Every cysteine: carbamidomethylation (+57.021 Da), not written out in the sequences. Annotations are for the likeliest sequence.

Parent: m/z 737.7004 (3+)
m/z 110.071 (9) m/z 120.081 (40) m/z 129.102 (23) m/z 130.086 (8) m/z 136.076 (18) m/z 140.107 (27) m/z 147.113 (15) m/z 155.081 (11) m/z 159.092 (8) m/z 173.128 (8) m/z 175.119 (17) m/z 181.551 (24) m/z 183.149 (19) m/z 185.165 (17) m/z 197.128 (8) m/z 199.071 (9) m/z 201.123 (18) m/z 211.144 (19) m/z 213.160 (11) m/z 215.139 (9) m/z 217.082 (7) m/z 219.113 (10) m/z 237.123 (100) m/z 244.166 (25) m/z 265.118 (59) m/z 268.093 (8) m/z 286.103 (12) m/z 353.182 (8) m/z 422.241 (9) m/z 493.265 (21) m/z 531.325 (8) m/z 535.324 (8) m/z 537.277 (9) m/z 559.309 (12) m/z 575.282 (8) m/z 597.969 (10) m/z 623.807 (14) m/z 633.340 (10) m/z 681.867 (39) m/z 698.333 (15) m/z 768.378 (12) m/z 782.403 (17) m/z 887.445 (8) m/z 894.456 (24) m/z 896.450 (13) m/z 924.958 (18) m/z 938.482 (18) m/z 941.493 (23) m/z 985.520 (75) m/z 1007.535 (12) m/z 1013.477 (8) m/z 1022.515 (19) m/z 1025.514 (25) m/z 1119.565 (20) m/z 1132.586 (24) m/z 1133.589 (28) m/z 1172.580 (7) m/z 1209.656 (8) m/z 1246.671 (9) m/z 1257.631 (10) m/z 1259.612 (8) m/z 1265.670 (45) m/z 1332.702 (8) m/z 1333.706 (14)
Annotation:
175.119 y_1 +R
531.325 y_4 +TK[+56.0262]A
985.520 y_8
493.265 y_8 2+
1132.586 y_9 +F
1332.702 y_11 +SL
265.118 b_2 +TY
237.123 a_2
110.071 immonium H
120.081 immonium F
136.076 immonium Y
1133.589 y_9 iso1
Peptide call: TYVGPMTESLFPGYHTK[+56.0262]AR
Probability: 40%

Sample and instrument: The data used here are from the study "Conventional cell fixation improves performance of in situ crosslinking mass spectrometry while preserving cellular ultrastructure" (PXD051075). The study's record names Escherichia coli and Homo sapiens. Sample conditions: strain: A549; material: cells; treatment: 4% formaldehyde fixation; dose: 1 mM labeling reagent; time: 30 min labeling; medium: Ham's F-12K with 10% FBS. Cleaved with trypsin. Instrument used: Orbitrap Eclipse. Fragmentation used: HCD.